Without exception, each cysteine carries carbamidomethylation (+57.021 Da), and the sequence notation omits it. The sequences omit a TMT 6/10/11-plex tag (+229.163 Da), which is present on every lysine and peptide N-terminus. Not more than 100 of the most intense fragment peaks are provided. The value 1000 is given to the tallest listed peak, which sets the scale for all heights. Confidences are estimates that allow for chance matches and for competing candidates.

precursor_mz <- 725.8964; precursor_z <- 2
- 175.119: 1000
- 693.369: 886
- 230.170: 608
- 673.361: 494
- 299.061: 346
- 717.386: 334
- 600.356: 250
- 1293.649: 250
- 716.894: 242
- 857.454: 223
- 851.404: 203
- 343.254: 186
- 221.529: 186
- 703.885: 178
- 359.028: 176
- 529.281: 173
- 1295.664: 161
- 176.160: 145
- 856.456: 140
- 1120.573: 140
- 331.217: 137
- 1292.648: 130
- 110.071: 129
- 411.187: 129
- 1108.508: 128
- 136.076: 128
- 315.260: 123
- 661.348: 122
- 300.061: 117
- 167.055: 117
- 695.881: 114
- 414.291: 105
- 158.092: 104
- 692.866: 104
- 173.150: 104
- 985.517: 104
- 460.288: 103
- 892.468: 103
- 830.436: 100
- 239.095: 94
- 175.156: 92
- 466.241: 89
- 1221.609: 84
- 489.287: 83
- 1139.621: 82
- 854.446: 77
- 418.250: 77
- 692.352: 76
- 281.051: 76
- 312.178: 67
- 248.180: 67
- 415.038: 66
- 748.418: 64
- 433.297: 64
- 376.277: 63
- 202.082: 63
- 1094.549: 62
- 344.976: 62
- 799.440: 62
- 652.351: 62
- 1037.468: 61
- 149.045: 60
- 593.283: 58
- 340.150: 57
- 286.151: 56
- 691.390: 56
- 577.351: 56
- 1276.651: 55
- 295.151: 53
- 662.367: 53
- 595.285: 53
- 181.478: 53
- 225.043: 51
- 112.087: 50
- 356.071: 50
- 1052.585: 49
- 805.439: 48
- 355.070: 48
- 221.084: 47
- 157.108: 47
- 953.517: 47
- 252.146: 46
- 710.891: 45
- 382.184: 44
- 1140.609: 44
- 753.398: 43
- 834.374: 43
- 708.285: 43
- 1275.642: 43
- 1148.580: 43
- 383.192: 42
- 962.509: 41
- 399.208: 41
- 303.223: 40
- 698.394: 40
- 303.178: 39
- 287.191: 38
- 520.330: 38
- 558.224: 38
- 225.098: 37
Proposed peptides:
* TSAYTTVVSHR (99%)
PTMs: only the fixed ones | Formula: C60[13C]4H104N17[15N]O20 | Theoretical neutral mass: 1449.7779 Da | Mass error: +0.3 ppm | Bonds covered: 10 of 10 | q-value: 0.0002 | From protein: Enolase (eno, A0A6P1ZJP1) | Species: Oceanidesulfovibrio marinus | Observed mass: 1449.778 Da | Order taken from the database: none
Interpreted peaks: 175.119 (y1) | 312.178 (y2) | 399.208 (y3) | 698.394 (y6) | 799.440 (y7) | 962.509 (y8) | 1120.573 (y10) | 331.217 (b1) | 418.250 (b2) | 489.287 (b3) | 652.351 (b4) | 753.398 (b5) | 854.446 (b6) | 953.517 (b7) | 1052.585 (b8) | 1139.621 (b9) | 157.108 (y1-H2O) | 158.092 (y1-NH3) | 295.151 (y2-NH3) | 382.184 (y3-NH3) | 303.223 (a1) | 716.894 (precursor-H2O++) | 717.386 (precursor-NH3++) | 110.071 (immonium H) | 112.087 (immonium R-NH3) | 136.076 (immonium Y) | 230.170 (cleaved tag)
Apparently also in the isolation window: IAADQGAEYQR [z=2] - 303.178 (y2) | 414.291 (b2) | 466.241 (y3) | 595.285 (y4) | 600.356 (b4) | 851.404 (y7) | 985.517 (b8) | 1037.468 (y9) | 1108.508 (y10) | 1148.580 (b9)

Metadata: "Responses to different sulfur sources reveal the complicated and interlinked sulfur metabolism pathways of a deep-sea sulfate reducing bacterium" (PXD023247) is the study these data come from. Source species: Oceanidesulfovibrio marinus. Sample details: run type: fraction series; strain: CS1; material: cells. Cleavage enzyme: trypsin. Note that the data were acquired on Q Exactive Plus with HCD fragmentation.